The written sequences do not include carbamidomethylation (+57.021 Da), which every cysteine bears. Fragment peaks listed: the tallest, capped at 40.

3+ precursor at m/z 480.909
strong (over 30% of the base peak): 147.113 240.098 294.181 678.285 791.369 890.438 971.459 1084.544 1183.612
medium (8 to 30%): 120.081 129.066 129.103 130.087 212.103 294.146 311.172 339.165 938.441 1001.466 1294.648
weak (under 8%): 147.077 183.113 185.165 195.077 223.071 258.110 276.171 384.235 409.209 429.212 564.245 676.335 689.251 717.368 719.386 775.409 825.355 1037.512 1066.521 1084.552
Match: EQVLNRYEDFK
Match probability: 0.99
Modified residues: none
Elemental formula: C64H97N17O21
Calculated monoisotopic mass: 1439.7045 Da
Bonds covered: 7 of 10
Precursor neutral mass: 1439.705 Da
Annotated peaks: 147.113 y1 +K, 294.181 y2 +F, 409.209 y3 +D, 429.212 y6++ +RYE, 971.459 y7 +N, 1084.544 y8 +L, 1183.612 y9 +V, 258.110 b2 +EQ, 129.103 y1-H2O, 130.087 y1-NH3, 276.171 y2-H2O, 1294.648 y10-NH3, 240.098 b2-H2O, 339.165 b3-H2O, 384.235 int. LNR, 564.245 int. RYED, 120.081 immonium F

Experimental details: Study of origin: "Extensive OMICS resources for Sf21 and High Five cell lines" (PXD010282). The study's record names Spodoptera frugiperda and Trichoplusia ni. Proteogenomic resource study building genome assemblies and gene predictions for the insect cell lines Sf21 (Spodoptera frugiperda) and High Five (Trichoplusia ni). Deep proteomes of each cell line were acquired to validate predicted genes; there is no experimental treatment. The sample: strain: High Five; material: cells; extract: tryptic peptides, high pH reversed-phase prefractionated; method: MaxQuant Andromeda peak list, HCD FTMS. The peptides result from digestion with trypsin. These are deconvoluted peaks, so an ion of higher charge, the precursor included, can appear at its 1+ m/z.